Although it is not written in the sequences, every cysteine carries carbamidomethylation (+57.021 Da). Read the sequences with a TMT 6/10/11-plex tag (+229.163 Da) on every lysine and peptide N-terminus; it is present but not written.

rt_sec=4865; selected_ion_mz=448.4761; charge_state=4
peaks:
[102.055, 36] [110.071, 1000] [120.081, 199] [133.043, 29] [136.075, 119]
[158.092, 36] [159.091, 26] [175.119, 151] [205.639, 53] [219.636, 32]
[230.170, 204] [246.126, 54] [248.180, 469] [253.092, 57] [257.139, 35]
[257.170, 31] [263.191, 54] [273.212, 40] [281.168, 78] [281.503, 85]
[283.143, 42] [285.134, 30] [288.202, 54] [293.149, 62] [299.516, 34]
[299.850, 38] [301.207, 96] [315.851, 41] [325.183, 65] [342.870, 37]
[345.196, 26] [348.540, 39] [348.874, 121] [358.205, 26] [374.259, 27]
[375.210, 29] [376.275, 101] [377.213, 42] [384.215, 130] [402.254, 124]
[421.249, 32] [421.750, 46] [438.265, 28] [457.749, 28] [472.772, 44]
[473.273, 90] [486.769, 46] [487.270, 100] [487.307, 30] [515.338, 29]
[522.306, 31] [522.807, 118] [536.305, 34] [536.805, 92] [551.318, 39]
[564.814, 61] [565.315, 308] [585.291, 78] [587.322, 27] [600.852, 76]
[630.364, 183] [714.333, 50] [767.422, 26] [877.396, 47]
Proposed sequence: ATLDHFYEHCIR - 0.99
Mods: only the fixed ones
Precursor error: -1.1 ppm
Matched intensity: 52%
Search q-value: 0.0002
Protein's organism: Mus musculus
What each peak is:
immonium E	102.055
immonium H	110.071
immonium F	120.081
immonium C(cam)	133.043
immonium Y	136.075
y(1)-NH3	158.092
y(1)	175.119
cleaved tag	230.170
int. DH	253.092
int. HF-CO	257.139
a(1)	273.212
int. HF	285.134
y(2)	288.202
y(4)^2	293.149
b(1)	301.207
a(2)	374.259
b(5)-H2O^2	375.210
b(5)^2	384.215
b(2)	402.254
b(6)^2	457.749
b(3)	515.338
y(4)	585.291
b(4)	630.364
y(5)	714.333
b(5)	767.422
y(6)	877.396

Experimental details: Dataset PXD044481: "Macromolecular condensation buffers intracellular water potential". Biological source: Mus musculus. Sample conditions: material: primary lung fibroblasts; tmt channels: control, hypoosmotic, hyperosmotic, low temperature, high temperature (duplicates) mixed in one run. The sample was digested using trypsin. Instrument: Q Exactive (fragmentation by HCD).